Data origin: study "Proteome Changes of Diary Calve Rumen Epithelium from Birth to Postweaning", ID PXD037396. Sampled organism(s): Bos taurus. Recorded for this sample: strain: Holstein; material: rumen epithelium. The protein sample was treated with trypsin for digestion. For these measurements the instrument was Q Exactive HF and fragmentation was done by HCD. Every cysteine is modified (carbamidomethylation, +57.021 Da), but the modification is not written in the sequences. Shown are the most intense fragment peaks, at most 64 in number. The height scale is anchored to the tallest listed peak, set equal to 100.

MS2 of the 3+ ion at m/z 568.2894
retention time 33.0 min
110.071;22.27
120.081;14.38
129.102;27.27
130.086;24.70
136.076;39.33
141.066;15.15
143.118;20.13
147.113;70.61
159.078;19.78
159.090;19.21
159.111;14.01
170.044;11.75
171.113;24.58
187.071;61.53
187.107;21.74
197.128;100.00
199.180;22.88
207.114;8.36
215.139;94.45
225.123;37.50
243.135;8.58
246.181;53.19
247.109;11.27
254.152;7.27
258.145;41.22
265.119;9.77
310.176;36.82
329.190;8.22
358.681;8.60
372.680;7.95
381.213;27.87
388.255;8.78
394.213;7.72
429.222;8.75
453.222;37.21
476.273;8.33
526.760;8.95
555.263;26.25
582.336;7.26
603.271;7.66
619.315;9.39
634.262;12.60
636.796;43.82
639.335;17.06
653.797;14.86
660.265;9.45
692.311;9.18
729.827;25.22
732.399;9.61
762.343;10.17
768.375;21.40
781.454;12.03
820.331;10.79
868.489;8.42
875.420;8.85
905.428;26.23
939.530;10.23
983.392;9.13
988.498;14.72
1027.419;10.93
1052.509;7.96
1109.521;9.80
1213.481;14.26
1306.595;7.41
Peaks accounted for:
ion	m/z
y1	147.11
y4	388.26
y6	582.34
y12 2+	603.27
y13	1306.60
y13 2+	653.80
b2	171.11
y1-H2O	129.10
y1-NH3	130.09
a2	143.12
Imm-H	110.07
Imm-F	120.08
Proposed sequence: AVLITGCDSGFGHGLAK, 0.90
Molecular formula: C74H119N21O23S
Mass error: -2.6 ppm
Protein: 17-beta hydroxysteroid dehydrogenase 2 (HSD17B2, Q0PHW6)
Neutral mass: 1701.846 Da
Probably co-isolated: ELGEYGFHEYTEVK/3 at m/z 567.60, with b2 243.14, y2 246.18, y4 476.27, y5 639.34, y6 768.38, y8 1052.51, y9 1109.52